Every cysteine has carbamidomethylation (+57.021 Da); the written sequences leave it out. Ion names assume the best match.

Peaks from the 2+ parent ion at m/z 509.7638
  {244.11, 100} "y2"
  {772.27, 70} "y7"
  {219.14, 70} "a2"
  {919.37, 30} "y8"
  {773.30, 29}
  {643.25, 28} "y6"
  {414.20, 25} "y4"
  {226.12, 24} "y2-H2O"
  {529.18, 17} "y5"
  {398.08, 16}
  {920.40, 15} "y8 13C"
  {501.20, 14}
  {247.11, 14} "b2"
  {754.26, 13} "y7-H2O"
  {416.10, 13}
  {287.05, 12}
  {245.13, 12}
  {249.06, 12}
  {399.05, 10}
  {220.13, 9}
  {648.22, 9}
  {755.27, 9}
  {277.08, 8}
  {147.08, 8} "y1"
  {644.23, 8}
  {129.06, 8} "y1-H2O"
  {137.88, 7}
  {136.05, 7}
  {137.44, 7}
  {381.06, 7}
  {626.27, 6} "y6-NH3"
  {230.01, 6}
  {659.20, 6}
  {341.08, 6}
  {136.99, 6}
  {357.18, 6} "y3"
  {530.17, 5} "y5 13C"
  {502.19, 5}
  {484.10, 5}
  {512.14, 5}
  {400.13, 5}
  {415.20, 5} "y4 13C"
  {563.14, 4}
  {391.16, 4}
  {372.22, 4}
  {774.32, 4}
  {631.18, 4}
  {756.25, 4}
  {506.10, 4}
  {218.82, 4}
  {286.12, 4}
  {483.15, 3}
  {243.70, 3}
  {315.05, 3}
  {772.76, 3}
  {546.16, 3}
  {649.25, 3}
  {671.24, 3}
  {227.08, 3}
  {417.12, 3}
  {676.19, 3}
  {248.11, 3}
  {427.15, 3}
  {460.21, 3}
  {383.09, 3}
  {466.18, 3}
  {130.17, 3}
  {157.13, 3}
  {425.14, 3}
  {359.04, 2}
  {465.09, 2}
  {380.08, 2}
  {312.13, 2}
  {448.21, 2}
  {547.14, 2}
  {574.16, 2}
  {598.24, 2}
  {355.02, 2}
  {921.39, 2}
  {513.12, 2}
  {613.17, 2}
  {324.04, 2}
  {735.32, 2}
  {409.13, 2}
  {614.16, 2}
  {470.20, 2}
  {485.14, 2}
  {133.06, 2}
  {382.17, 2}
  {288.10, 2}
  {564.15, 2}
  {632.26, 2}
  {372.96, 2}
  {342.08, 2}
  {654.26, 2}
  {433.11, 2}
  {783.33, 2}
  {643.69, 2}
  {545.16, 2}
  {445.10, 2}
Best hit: VFENDGLPK
Estimated confidence: very high
Modified residues: none; Molecular formula: C46H71N11O15; Monoisotopic mass: 1017.5131 Da; Error: -0.1 ppm; Matched intensity: 54%; Source protein: 4-hydroxybenzoate brominase (decarboxylating) (Tery_3826, Q10Y04); Residues: 618-626; Species: Trichodesmium erythraeum; Precursor neutral mass: 1017.513 Da

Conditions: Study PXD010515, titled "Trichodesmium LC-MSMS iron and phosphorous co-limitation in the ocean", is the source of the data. The sample was prepared from Trichodesmium erythraeum IMS101. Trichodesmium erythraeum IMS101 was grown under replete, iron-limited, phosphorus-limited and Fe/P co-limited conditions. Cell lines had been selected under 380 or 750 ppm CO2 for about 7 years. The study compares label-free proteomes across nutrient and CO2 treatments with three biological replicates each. The digest was prepared with trypsin. Acquisition was done on Orbitrap Fusion. Expect fragment mass errors of up to 0.5 m/z.